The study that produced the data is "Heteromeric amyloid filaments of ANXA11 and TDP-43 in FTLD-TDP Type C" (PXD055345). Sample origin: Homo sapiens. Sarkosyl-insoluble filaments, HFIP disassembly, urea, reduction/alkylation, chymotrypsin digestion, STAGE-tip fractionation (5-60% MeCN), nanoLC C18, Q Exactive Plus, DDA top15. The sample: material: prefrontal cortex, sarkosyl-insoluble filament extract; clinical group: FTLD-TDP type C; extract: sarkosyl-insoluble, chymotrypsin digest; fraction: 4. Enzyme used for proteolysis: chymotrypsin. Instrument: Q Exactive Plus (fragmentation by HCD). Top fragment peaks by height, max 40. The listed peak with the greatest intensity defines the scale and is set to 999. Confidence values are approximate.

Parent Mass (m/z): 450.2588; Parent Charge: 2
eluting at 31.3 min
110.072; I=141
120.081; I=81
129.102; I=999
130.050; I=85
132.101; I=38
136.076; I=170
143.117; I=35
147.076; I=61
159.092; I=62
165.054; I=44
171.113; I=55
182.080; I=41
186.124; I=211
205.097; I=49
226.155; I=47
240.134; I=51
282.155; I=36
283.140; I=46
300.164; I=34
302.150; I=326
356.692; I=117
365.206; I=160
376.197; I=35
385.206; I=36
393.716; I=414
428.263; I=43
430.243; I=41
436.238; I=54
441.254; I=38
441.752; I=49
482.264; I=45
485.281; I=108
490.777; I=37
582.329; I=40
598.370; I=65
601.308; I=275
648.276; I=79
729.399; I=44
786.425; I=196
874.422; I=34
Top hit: IGKGNKPW
Reliability: 99%
Next best: none found
Mods: none
Elemental formula: C42H66N12O10
Mass error: +0.6 ppm
Matched intensity: 50%
Bond coverage: 6 of 7
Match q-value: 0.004
Protein match: Small ribosomal subunit protein eS4, X isoform (RPS4X, P62701)
Position in protein: 228-235
Cleavage: one end was not made by the enzyme
What each peak is: 143.117 a2, 159.092 immonium W, 171.113 b2, 186.124 int(GK), 205.097 y1, 226.155 int(KP), 300.164 int(KGN), 302.150 y2, 356.692 y6-NH3^2, 365.206 y6^2, 385.206 y7-NH3^2, 393.716 y7^2, 428.263 int(KGNK), 430.243 y3, 441.254 prec-H2O^2, 598.370 b6, 601.308 y5, 729.399 y6, 786.425 y7